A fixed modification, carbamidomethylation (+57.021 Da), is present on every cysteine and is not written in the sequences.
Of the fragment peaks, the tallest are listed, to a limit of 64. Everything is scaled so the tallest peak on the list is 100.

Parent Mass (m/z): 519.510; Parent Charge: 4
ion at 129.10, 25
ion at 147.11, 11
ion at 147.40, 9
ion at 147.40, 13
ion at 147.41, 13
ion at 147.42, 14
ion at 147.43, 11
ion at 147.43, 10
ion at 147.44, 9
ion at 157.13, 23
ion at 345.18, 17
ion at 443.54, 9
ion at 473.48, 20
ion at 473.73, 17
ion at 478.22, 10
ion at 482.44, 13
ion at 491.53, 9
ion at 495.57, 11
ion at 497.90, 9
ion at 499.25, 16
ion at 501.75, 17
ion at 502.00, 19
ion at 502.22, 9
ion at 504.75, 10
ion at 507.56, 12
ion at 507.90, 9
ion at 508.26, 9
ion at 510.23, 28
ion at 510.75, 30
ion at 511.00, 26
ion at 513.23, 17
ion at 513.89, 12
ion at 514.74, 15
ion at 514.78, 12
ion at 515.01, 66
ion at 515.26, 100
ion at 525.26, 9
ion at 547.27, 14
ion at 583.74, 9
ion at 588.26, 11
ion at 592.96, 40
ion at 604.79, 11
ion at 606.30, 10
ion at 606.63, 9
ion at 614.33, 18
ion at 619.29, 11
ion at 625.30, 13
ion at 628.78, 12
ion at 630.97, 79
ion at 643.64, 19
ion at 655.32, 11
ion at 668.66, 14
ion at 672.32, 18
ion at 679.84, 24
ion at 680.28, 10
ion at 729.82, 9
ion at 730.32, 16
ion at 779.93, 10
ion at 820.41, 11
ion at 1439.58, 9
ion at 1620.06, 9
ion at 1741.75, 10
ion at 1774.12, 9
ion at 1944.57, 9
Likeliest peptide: ALNHGSHMTVRQVSHSGEK
Certainty: highly likely, 90%
Theoretical neutral mass: 2074.0127 Da
Share of listed intensity explained: 49%
Order taken from the database: G5-S6, T9-E18
Interpreted peaks: y1-H2O+ 129.10, y1+ 147.11, a2+ 157.13, y17++++ 473.48, y17++++ isotope 473.73, y13+++ 499.25, y18++++ 501.75, y18++++ isotope 502.00, prec-H2O++++ 515.01, prec-NH3++++ 515.26, y15+++ 547.27, y16+++ 592.96, y11++ 614.33, y17+++ 630.97, b18+++ 643.64, y18+++ 668.66, y12++ 679.84, y15++ 820.41

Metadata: Conditions of this sample: run type: standard. Ion dissociation was performed by HCD. The sample consists of synthetic peptides.